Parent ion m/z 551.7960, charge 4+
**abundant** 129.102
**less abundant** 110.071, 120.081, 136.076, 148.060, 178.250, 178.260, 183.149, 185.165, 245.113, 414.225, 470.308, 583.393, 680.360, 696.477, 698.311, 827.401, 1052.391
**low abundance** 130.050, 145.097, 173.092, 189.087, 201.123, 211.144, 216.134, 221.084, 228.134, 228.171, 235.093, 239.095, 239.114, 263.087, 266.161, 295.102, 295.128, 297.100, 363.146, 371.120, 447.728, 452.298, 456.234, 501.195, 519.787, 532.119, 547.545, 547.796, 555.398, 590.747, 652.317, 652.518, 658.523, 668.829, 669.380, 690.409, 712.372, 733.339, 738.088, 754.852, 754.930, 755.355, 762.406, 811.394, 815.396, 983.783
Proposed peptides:
1. RLLSILLSKKPDDSHTHDE - 0.99
Modified residues: none; Theoretical neutral mass: 2203.1597 Da; Intensity explained: 31%; Protein: A-kinase anchor protein 17A (AKAP17A, Q02040); Position in protein: 437-455; Observed mass: 2203.155 Da
Identified fragments: b(5) 583.393, y(1) 148.060, b(6) 696.477, b(4) 470.308, y(12)++ 698.311, y(9) 1052.391, immonium H 110.071, y(13)++ 13C 755.355, parent-NH3++++ 547.545, y(1)-H2O 130.050, y(13)++ 754.852, a(5) 555.398, parent-NH3++++ 13C 547.796, y(10)++ 590.747, y(2) 263.087, y(14)++ 811.394, y(6)++ 363.146, b(4)-H2O 452.298, y(4) 501.195

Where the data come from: Species: Homo sapiens. Experimental condition: material: cell lysate affinity pull-down; extract: anti-HA pull-down. Protease for the digest: Glu-C. For these measurements the instrument was Orbitrap Fusion Lumos and fragmentation was done by HCD.